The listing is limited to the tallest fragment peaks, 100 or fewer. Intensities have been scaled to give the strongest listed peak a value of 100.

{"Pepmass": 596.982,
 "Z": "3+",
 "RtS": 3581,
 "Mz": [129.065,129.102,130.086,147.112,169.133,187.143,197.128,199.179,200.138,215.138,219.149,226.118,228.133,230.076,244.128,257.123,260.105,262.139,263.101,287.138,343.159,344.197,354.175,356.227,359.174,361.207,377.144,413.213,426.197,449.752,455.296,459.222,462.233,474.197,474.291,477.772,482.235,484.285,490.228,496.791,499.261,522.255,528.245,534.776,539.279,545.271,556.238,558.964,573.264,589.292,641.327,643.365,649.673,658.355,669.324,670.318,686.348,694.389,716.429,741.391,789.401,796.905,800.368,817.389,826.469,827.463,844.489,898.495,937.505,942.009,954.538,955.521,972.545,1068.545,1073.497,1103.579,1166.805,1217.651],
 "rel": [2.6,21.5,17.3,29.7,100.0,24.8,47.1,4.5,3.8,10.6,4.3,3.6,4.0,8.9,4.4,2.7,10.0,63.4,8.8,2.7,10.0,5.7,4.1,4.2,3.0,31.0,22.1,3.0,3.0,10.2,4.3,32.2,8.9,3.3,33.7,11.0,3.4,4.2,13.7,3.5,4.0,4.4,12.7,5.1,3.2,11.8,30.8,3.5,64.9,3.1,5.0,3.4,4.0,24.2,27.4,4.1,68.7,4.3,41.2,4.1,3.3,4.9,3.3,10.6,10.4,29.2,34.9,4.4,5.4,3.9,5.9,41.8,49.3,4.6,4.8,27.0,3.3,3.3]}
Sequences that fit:
#1 PVFDNLMQQK[GG]LVDK (prob. 99%)
Mods: a diglycine remnant of ubiquitin on K10
Chemical formula: C79H129N21O24S
Calculated monoisotopic mass: 1787.9240 Da
Explained intensity: 85%
Bonds covered: 12 of 13
Measured neutral mass: 1787.924 Da
Residues whose order the peaks leave open: P1-V2
Peak identities:
147.112 → y1+
262.139 → y2+
361.207 → y3+
474.291 → y4+
716.429 → y5+
844.489 → y6+
972.545 → y7+
1103.579 → y8+
796.905 → y12++
197.128 → b2+
344.197 → b3+
459.222 → b4+
573.264 → b5+
686.348 → b6+
817.389 → b7+
1073.497 → b9+
129.102 → y1-H2O+
130.086 → y1-NH3+
244.128 → y2-H2O+
826.469 → y6-H2O+
827.463 → y6-NH3+
954.538 → y7-H2O+
955.521 → y7-NH3+
477.772 → y7-H2O++
556.238 → b5-NH3+
669.324 → b6-NH3+
800.368 → b7-NH3+
169.133 → a2+
545.271 → a5+
658.355 → a6+
200.138 → internal NL-CO
228.133 → internal NL
230.076 → internal DN
257.123 → internal QQ
260.105 → internal MQ
263.101 → internal FD
343.159 → internal DNL
356.227 → internal K[GG]L
359.174 → internal NLM
377.144 → internal FDN
455.296 → internal K[GG]LV
474.197 → internal DNLM
484.285 → internal QK[GG]L
490.228 → internal FDNL
499.261 → internal QQK[GG]

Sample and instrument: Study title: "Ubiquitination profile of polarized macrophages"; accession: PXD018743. The specimen is from Mus musculus. Experimental condition: material: macrophages; treatment: vehicle (PBS); extract: K-ε-GG ubiquitin remnant peptide enrichment. Proteins were proteolysed with trypsin. Precursors were fragmented using HCD; instrument: Q Exactive.